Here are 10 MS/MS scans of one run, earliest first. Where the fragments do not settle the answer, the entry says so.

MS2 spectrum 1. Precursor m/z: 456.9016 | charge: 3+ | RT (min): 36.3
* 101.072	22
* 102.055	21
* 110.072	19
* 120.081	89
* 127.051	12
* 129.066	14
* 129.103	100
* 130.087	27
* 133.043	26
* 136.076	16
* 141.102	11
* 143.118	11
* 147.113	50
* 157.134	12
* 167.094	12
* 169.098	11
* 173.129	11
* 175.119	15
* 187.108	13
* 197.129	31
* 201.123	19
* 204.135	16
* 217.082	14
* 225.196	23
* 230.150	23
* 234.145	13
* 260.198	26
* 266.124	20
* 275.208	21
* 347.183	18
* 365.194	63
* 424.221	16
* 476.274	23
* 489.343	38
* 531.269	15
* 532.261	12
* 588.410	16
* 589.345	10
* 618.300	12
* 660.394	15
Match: [Carbamidomethyl]-HAVPSC[Carbamidomethyl]AISEIK (likely)
Measured neutral mass: 1367.683 Da
Interpreted peaks: 147.113 y1 | 260.198 y2 | 476.274 y4 | 660.394 y6 | 266.124 b2 | 365.194 b3 | 129.103 y1-H2O | 130.087 y1-NH3 | 347.183 b3-H2O | 531.269 b5-H2O | 167.094 a1 | 102.055 Imm-E | 110.072 Imm-H | 133.043 Imm-C(cam)

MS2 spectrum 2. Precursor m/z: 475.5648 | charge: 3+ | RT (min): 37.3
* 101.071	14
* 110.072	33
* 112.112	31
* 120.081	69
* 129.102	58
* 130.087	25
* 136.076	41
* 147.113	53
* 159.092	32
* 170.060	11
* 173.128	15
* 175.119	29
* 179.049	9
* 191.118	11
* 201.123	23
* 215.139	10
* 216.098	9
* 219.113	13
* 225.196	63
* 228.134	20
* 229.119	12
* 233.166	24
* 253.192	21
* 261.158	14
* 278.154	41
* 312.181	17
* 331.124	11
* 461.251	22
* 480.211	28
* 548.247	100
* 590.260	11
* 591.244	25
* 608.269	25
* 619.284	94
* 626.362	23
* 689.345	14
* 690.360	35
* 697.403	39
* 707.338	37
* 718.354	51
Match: RFD[Methyl]DAVVQSDMK (unlikely) or RFDD[Methyl]AVVQSDMK (unlikely) or R[Methyl]FDDAVVQSDMK (unlikely)
Measured neutral mass: 1423.673 Da
Interpreted peaks (top candidate): 147.113 y1 | 278.154 y2 | 480.211 y4 | 608.269 y5 | 707.338 y6 | 548.247 b4 | 619.284 b5 | 718.354 b6 | 129.102 y1-H2O | 130.087 y1-NH3 | 590.260 y5-H2O | 591.244 y5-NH3 | 690.360 a6 | 216.098 int(QS) | 228.134 int(VQ) | 331.124 int(QSD) | 101.071 Imm-Q | 120.081 Imm-F

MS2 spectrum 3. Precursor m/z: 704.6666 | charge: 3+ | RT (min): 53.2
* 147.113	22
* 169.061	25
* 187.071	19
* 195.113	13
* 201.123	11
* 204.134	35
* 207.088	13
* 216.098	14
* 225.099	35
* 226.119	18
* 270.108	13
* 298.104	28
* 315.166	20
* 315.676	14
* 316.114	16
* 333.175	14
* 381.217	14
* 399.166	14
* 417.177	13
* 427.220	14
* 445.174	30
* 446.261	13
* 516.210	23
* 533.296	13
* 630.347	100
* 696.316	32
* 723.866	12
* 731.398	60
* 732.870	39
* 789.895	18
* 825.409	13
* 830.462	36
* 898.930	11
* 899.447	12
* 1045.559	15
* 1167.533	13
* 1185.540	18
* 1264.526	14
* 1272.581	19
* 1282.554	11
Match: no reliable match
Measured neutral mass: 2110.978 Da

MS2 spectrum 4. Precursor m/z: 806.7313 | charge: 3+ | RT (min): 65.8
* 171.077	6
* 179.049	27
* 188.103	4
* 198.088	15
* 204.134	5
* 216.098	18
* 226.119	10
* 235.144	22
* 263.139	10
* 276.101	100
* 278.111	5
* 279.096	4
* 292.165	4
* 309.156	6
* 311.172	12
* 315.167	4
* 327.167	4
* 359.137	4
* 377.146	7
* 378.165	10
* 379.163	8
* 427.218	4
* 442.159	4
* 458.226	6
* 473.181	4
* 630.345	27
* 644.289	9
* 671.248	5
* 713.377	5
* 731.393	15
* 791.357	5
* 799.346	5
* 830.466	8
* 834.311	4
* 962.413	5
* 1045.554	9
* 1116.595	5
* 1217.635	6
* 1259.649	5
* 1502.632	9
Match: ASRE[Methyl]GEFANPQTASQVTPSLEGK (unlikely) or ASREGE[Methyl]FANPQTASQVTPSLEGK (unlikely) or ASR[Methyl]EGEFANPQTASQVTPSLEGK (unlikely)
Measured neutral mass: 2417.172 Da
Interpreted peaks (top candidate): 204.134 y2 | 630.345 y6 | 731.393 y7 | 830.466 y8 | 1045.554 y10 | 1116.595 y11 | 1217.635 y12 | 315.167 y3-H2O | 713.377 y7-H2O | 309.156 int(PQT-H2O) | 327.167 int(PQT) | 427.218 int(PSLE)

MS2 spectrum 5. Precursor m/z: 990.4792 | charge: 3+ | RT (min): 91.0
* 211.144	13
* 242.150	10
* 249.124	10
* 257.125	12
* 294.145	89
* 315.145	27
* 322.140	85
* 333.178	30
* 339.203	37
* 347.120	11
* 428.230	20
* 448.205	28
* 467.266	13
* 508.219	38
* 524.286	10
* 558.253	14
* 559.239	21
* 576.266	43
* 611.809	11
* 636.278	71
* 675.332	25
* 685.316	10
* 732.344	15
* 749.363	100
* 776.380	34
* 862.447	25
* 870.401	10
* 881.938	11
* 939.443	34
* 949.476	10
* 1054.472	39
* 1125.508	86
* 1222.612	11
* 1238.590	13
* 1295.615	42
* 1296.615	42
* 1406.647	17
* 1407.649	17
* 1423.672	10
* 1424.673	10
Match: [Carbamidomethyl]-TYWQLLSGSDPLQQGIADYTVQDGEK (likely)
Measured neutral mass: 2968.416 Da
Interpreted peaks: 333.178 y3 | 448.205 y4 | 576.266 y5 | 675.332 y6 | 776.380 y7 | 939.443 y8 | 1054.472 y9 | 1125.508 y10 | 1238.590 y11 | 1295.615 y12 | 1423.672 y13 | 322.140 b2 | 508.219 b3 | 636.278 b4 | 749.363 b5 | 862.447 b6 | 949.476 b7 | 558.253 y5-H2O | 559.239 y5-NH3 | 1406.647 y13-NH3 | 1222.612 y23-H2O(2+) | 294.145 a2 | 211.144 int(PL) | 242.150 int(QL) | 257.125 int(QQ) | 315.145 int(WQ) | 339.203 int(PLQ) | 347.120 int(SGSD) | 428.230 int(WQL) | 467.266 int(PLQQ) | 524.286 int(PLQQG) | 1296.615 y12 M+1 | 1407.649 y13-NH3 M+1 | 1424.673 y13 M+1

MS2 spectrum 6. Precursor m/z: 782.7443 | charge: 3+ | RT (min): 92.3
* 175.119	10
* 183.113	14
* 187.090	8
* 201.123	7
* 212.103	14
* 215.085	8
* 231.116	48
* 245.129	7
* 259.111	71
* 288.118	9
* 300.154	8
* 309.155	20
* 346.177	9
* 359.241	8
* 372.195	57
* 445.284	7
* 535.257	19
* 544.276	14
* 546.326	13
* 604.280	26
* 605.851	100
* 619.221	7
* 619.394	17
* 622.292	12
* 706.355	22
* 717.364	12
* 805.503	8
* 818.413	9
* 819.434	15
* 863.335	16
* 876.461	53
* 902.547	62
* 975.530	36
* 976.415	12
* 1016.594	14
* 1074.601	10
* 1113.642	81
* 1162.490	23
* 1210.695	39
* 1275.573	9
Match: [Delta:H(2)C(2)]-TMLYSITADNPPNPSVFIALR (probable)
Modifications: an acetaldehyde adduct on the N-terminus
Explained intensity: 70%
Measured neutral mass: 2345.211 Da
Interpreted peaks: 175.119 y1 | 359.241 y3 | 619.394 y5 | 902.547 y8 | 1016.594 y9 | 1113.642 y10 | 1210.695 y11 | 605.851 y11(2+) | 259.111 b2 | 372.195 b3 | 535.257 b4 | 622.292 b5 | 604.280 b5-H2O | 717.364 b6-H2O | 818.413 b7-H2O | 231.116 a2 | 183.113 int(SI-H2O) | 201.123 int(SI) | 212.103 int(NP) | 288.118 int(TAD) | 309.155 int(NPP) | 445.284 int(FIAL)

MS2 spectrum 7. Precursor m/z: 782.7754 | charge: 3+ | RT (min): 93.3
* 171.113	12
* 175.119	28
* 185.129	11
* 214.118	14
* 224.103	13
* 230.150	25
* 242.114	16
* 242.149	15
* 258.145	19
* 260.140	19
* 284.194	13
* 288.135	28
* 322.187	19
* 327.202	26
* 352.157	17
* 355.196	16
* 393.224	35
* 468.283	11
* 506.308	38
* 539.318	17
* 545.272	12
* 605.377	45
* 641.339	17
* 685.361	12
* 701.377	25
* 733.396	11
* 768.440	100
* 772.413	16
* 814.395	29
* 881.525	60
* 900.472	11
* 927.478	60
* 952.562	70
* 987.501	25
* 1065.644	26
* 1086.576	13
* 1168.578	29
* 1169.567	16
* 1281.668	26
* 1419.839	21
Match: KLN[Deamidated]EAQEIPSGLLALYVLAFR (possible) or KLNEAQ[Deamidated]EIPSGLLALYVLAFR (unlikely)
Measured neutral mass: 2345.304 Da
Interpreted peaks (top candidate): 175.119 y1 | 322.187 y2 | 393.224 y3 | 506.308 y4 | 605.377 y5 | 768.440 y6 | 881.525 y7 | 952.562 y8 | 1065.644 y9 | 1419.839 y13 | 814.395 b7 | 927.478 b8 | 1168.578 b11 | 1281.668 b12 | 641.339 b12(2+) | 733.396 b14(2+) | 171.113 int(GL) | 185.129 int(LA) | 224.103 int(PSG-H2O) | 242.114 int(PSG) | 258.145 int(SGL) | 355.196 int(IPSG) | 468.283 int(PSGLL) | 539.318 int(PSGLLA)

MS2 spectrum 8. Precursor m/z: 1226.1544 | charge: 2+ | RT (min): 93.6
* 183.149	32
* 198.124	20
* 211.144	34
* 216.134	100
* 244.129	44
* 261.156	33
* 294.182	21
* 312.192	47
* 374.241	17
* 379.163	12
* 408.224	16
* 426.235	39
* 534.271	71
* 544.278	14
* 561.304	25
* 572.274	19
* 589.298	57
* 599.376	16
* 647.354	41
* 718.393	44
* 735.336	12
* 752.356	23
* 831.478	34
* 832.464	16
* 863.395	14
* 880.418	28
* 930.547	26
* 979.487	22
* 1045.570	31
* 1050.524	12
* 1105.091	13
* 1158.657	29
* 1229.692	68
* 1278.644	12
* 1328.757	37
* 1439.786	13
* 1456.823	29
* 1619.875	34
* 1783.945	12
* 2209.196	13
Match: [Carbamidomethyl]-SVPLTNYYQVALDVLALC[Carbamidomethyl]INK (possible)
Measured neutral mass: 2450.294 Da
Interpreted peaks: 261.156 y2 | 374.241 y3 | 534.271 y4 | 647.354 y5 | 718.393 y6 | 831.478 y7 | 930.547 y8 | 1045.570 y9 | 1158.657 y10 | 1229.692 y11 | 1328.757 y12 | 1456.823 y13 | 1619.875 y14 | 244.129 b2 | 1439.786 y13-NH3 | 216.134 a2 | 183.149 int(PL-CO) | 211.144 int(PL) | 294.182 int(PLT-H2O) | 312.192 int(PLT) | 379.163 int(TNY) | 426.235 int(PLTN) | 589.298 int(PLTNY) | 752.356 int(PLTNYY)

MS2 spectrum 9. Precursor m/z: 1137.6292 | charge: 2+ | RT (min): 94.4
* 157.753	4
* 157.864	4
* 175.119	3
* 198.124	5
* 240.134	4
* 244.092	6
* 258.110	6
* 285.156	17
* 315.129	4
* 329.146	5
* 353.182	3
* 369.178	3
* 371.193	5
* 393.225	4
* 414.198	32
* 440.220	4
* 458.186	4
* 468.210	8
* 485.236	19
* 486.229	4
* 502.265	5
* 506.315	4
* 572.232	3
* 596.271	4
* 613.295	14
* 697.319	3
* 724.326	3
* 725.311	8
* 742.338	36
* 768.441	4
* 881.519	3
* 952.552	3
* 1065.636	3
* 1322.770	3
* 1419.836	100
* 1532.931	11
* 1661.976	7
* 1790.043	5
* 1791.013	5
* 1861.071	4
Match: [Carbamidomethyl]-LNEAQEIPSGLLALYVLAFR (likely)
Measured neutral mass: 2273.244 Da
Interpreted peaks: 175.119 y1 | 393.225 y3 | 506.315 y4 | 768.441 y6 | 881.519 y7 | 952.552 y8 | 1065.636 y9 | 1322.770 y12 | 1419.836 y13 | 1532.931 y14 | 1661.976 y15 | 1790.043 y16 | 1861.071 y17 | 285.156 b2 | 414.198 b3 | 485.236 b4 | 613.295 b5 | 742.338 b6 | 468.210 b4-NH3 | 596.271 b5-NH3 | 724.326 b6-H2O | 725.311 b6-NH3 | 244.092 int(NE) | 258.110 int(QE) | 315.129 int(NEA) | 329.146 int(EAQ) | 353.182 int(QEI-H2O) | 371.193 int(QEI) | 458.186 int(EAQE)

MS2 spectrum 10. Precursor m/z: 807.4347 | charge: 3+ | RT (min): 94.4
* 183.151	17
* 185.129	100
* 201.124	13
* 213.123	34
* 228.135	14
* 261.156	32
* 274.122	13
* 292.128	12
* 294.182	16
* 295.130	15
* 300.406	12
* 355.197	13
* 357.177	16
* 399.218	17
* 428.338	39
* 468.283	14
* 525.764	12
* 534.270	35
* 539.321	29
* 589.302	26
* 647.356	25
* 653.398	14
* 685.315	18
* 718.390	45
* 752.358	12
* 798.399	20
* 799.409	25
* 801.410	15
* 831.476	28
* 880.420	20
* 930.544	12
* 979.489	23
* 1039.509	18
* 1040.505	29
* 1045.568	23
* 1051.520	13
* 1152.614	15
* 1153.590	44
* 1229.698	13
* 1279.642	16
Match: [Delta:H(2)C(2)]-SVPLTNYYQVALDVLALC[Carbamidomethyl]INK (probable)
Modifications: an acetaldehyde adduct on the N-terminus and carbamidomethylation on C18
Explained intensity: 44%
Measured neutral mass: 2419.282 Da
Interpreted peaks: 261.156 y2 | 534.270 y4 | 647.356 y5 | 718.390 y6 | 831.476 y7 | 930.544 y8 | 1045.568 y9 | 1229.698 y11 | 213.123 b2 | 801.410 b7 | 185.129 a2 | 589.302 int(PLTNY) | 752.358 int(PLTNYY)

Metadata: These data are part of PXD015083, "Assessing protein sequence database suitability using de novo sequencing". Peptides were produced with trypsin as the protease. Fragmentation = HCD.